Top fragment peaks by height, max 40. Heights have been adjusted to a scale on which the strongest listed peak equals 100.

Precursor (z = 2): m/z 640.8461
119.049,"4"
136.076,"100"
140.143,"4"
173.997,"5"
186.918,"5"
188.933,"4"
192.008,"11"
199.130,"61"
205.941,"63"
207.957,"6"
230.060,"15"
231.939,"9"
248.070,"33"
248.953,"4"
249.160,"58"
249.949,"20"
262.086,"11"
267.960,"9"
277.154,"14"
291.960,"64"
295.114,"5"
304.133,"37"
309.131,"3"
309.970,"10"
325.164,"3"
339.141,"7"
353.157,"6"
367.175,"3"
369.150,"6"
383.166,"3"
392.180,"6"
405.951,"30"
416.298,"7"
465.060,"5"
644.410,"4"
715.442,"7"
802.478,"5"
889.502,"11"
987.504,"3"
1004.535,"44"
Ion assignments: imm(Y) at 136.076, a2 at 249.160, y9 at 1004.535, b2 at 277.154, y8 at 889.502, y6 at 715.442, y3 at 416.298, b3 at 392.180, y7 at 802.478, y5 at 644.410, y9-NH3 at 987.504
Hits: {"YLDSSALDRLK": "99%"}
Formula: C56H93N15O19; Monoisotopic mass: 1279.6772 Da; Intensity explained: 37%; Protein: Allophycocyanin beta chain (apcB, P06113); Residues: 18-28; Organism: Synechococcus sp.; Order not shown by the fragments: Y1-L2, L7-D8, R9-K11

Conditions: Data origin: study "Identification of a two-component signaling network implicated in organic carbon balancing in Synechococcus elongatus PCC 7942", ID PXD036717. Sample from Synechococcus elongatus PCC 7942 = FACHB-805. The digesting enzyme was trypsin. Measured on Q Exactive. Fragment peaks have been charge-reduced to 1+ wherever their charge could be determined.